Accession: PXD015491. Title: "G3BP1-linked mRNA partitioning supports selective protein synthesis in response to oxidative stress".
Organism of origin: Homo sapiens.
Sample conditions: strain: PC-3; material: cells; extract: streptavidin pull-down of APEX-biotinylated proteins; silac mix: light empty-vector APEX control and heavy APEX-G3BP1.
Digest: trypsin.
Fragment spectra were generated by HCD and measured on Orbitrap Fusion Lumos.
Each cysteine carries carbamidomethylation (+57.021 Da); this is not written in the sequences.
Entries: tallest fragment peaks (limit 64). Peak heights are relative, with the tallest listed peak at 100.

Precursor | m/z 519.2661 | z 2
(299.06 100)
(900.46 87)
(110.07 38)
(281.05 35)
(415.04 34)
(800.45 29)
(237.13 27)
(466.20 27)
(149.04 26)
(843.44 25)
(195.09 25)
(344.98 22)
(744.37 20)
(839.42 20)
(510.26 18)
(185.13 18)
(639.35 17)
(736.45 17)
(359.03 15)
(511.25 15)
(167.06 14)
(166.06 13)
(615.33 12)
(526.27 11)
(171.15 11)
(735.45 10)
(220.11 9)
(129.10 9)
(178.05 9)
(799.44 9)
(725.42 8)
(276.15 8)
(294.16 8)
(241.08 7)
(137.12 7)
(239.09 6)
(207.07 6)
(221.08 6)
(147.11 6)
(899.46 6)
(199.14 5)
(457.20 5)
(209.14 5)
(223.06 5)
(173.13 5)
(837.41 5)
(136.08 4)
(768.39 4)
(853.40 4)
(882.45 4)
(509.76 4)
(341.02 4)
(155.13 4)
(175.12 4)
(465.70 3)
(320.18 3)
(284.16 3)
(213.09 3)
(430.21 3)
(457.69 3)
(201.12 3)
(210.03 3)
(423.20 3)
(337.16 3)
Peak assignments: [(110.07, "imm. H"), (185.13, "y(1)"), (195.09, "b(2)"), (276.15, "b(3)-H2O"), (294.16, "b(3)"), (423.20, "b(4)"), (510.26, "parent-H2O++"), (615.33, "y(5)"), (744.37, "y(6)"), (843.44, "y(7)"), (853.40, "b(8)"), (882.45, "y(8)-H2O"), (900.46, "y(8)")]
Top hit: HGVESTLER(+10)
Certainty: confident
Mods: a heavy SILAC label on R9 | Elemental formula: C36[13C]6H70N10[15N]4O16 | Explained intensity: 30% | Bond coverage: 5 of 8 | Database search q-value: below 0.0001 | Protein match: Eukaryotic translation initiation factor 4 gamma 1 (EIF4G1, Q04637) | Organism: Homo sapiens | Observed mass: 1036.518 Da | Stretches of unproven order: S5-E8